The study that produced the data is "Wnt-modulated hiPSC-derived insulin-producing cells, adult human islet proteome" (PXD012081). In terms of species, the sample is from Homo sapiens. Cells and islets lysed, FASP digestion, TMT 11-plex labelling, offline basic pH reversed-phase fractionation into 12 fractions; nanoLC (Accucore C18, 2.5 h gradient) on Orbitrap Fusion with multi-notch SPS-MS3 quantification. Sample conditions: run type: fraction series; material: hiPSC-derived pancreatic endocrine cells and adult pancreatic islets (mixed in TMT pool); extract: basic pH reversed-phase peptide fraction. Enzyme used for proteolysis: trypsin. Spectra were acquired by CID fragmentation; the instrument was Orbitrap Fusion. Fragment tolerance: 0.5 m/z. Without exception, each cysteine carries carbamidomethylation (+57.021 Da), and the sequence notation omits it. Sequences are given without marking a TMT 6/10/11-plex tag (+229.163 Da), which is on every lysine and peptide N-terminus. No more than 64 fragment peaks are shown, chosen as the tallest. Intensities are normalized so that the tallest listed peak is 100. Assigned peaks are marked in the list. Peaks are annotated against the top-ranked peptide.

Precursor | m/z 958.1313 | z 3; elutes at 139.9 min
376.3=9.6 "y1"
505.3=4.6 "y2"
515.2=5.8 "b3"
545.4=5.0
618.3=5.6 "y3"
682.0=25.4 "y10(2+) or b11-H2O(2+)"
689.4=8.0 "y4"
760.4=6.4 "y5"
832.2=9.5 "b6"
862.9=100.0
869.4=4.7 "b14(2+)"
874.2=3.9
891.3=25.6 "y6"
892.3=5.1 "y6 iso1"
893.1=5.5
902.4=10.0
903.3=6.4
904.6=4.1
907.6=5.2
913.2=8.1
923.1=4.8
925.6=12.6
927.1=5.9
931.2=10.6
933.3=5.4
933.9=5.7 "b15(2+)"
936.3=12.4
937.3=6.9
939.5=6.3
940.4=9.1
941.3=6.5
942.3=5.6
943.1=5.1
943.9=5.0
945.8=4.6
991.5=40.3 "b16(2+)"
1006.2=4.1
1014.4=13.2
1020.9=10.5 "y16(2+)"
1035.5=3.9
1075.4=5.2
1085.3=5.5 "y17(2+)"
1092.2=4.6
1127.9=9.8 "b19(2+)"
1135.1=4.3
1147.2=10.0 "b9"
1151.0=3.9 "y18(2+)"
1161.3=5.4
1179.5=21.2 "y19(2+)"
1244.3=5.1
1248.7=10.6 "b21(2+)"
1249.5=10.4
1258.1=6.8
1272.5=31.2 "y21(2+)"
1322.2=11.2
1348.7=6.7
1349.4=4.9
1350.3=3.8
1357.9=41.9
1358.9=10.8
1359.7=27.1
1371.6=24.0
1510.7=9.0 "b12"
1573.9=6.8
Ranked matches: {"VGEGMEEGEFSEAREDMAALEK": "secure"}
Molecular formula: C115[13C]8H196N28[15N]2O44S2; Theoretical neutral mass: 2871.3672 Da; Precursor mass error: +1.7 ppm; Matched intensity: 37%; Precursor neutral mass: 2871.372 Da; Cleavage: one end was not made by the enzyme